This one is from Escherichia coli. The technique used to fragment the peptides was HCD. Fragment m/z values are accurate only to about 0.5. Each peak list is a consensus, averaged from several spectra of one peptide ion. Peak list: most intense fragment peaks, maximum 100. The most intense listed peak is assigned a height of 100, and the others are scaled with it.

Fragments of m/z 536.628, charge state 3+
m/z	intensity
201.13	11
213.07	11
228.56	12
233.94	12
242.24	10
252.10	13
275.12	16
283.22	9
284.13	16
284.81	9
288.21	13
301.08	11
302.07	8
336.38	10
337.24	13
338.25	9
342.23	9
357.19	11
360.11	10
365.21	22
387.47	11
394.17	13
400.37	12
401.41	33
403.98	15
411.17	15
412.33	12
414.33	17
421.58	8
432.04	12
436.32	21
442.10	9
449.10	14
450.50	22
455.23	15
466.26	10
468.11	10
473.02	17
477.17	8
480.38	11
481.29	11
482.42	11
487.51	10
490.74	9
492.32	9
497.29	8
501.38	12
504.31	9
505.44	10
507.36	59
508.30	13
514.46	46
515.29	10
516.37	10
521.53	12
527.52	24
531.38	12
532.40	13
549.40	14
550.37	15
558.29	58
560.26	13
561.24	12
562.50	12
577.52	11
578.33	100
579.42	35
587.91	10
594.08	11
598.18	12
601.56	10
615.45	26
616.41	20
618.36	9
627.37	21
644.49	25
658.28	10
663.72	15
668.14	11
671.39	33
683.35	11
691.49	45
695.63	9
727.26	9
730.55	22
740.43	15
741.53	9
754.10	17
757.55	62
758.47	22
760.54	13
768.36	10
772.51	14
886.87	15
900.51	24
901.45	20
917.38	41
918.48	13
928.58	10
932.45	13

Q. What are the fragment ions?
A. 288.21 [y2], 401.41 [y3], 514.46 [y4], 757.55 [y6], 252.10 [b2], 365.21 [b3], 436.32 [b4], 507.36 [b5], 578.33 [b6], 691.49 [b7], 337.24 [a3 or b7-H2O^2+], 508.30 [b5 iso1], 515.29 [y4 iso1], 579.42 [b6 iso1], 758.47 [y6 iso1]

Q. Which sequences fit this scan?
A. NHLAAAIC[Carbamidomethyl]NELLLR
Estimated probability: 0.99

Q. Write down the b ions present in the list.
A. b2, b3, b4, b5, b6 and b7.